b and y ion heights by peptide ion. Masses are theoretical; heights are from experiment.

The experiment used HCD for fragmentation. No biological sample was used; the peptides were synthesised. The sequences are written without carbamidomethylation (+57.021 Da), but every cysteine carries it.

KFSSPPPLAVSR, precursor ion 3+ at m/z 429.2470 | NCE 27
<pre>
175.119|6 [y1]
262.151|8 [y2]
274.147|26 [b5^2+]
321.700|5 [y6^2+]
322.674|30 [b6^2+]
361.219|18 [y3]
363.203|1 [b3]
370.227|9 [y7^2+]
371.200|10 [b7^2+]
418.753|4 [y8^2+]
432.257|64 [y4]
450.235|44 [b4]
545.341|38 [y5]
547.287|61 [b5]
642.393|100 [y6]
644.340|5 [b6]
739.446|11 [y7]
854.477|5 [b8]
925.514|1 [b9]
</pre>

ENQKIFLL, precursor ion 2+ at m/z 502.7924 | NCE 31
<pre>
132.102|100 [y1]
244.093|10 [b2]
245.186|46 [y2]
372.151|7 [b3]
500.246|5 [b4]
613.330|35 [b5]
633.433|14 [y5]
760.399|54 [b6]
873.483|11 [b7]
</pre>

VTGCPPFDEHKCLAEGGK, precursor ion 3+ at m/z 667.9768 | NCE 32
<pre>
147.113|2 [y1]
201.123|15 [b2]
204.134|2 [y2]
258.145|1 [b3]
261.156|9 [y3]
418.175|4 [b4]
461.235|4 [y5]
564.777|2 [y10^2+]
574.320|2 [y6]
695.825|2 [y12^2+]
734.350|5 [y7]
744.351|18 [y13^2+]
792.877|100 [y14^2+]
862.445|4 [y8]
872.893|4 [y15^2+]
901.403|14 [y16^2+]
951.927|6 [y17^2+]
999.504|2 [y9]
1128.547|2 [y10]
1487.695|2 [y13]
</pre>

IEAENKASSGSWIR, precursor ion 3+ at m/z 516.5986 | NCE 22
<pre>
243.134|32 [b2]
314.171|2 [b3]
378.698|1 [b7^2+]
422.214|1 [b8^2+]
443.214|1 [b4]
474.282|1 [y3]
553.291|6 [y10^2+]
561.314|1 [y4]
617.812|6 [y11^2+]
618.336|6 [y5]
653.331|100 [y12^2+]
705.368|2 [y6]
717.852|31 [y13^2+]
792.400|3 [y7]
863.437|2 [y8]
</pre>

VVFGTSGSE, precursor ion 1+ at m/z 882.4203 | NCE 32
<pre>
148.060|28 [y1]
199.144|100 [b2]
235.092|47 [y2]
292.114|36 [y3]
346.213|18 [b3]
379.146|61 [y4]
403.234|24 [b4]
480.194|41 [y5]
504.282|12 [b5]
537.215|50 [y6]
684.284|90 [y7]
</pre>

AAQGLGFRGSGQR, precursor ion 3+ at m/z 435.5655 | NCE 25
<pre>
143.081|15 [b2]
175.119|2 [y1]
271.140|3 [b3]
328.162|1 [b4]
330.680|2 [y6^2+]
404.215|4 [y7^2+]
432.725|27 [y8^2+]
489.267|10 [y9^2+]
504.252|1 [y5]
517.778|100 [y10^2+]
581.807|85 [y11^2+]
617.326|14 [y12^2+]
</pre>

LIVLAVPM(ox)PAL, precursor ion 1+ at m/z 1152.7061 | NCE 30
<pre>
227.175|8 [b2]
300.192|58 [y3]
326.244|15 [b3]
439.328|10 [b4]
447.227|8 [y4]
510.365|37 [b5]
544.280|100 [y5]
609.433|6 [b6]
643.348|6 [y6]
</pre>

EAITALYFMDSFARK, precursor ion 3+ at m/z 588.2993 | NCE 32
<pre>
147.113|4 [y1]
201.087|33 [b2]
261.163|1 [y4^2+]
303.214|5 [y2]
304.679|5 [y5^2+]
314.171|4 [b3]
362.193|2 [y6^2+]
374.251|9 [y3]
427.713|9 [y7^2+]
486.256|1 [b5]
501.247|41 [y8^2+]
521.319|11 [y4]
582.779|72 [y9^2+]
608.352|48 [y5]
639.321|67 [y10^2+]
674.840|60 [y11^2+]
723.378|74 [y6]
725.363|80 [y12^2+]
781.905|12 [y13^2+]
817.424|2 [y14^2+]
854.419|82 [y7]
1001.487|100 [y8]
1164.551|54 [y9]
1277.635|9 [y10]
1348.672|1 [y11]
</pre>